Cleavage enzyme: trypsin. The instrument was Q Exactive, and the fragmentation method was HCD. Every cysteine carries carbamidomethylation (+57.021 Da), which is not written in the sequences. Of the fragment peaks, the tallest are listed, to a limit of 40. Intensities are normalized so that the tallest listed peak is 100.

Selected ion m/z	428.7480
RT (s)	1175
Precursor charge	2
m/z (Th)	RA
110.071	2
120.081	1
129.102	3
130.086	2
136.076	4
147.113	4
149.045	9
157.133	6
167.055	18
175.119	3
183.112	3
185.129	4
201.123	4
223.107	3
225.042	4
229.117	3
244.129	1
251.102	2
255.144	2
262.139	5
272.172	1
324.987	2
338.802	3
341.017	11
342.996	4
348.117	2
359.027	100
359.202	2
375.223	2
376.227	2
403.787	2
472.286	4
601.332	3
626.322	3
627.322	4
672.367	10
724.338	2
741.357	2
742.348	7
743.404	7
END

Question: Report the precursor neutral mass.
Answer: The expression (m/z − 1.00728) × 2 evaluates to 855.481 Da.

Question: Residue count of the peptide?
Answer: 8 residues in total.

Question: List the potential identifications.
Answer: {"IAAELSPR": "very strong, 99%"}

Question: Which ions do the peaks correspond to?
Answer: 157.133 -> a2, 175.119 -> y1, 185.129 -> b2, 255.144 -> y2-NH3, 272.172 -> y2, 359.202 -> y3, 472.286 -> y4, 601.332 -> y5, 672.367 -> y6, 743.404 -> y7

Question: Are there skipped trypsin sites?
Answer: Zero.

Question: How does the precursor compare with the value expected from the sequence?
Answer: Calculation gives m/z 428.7480, hence an error of 0.0 ppm.

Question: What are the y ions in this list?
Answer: y1, y2, y3, y4, y5, y6 and y7.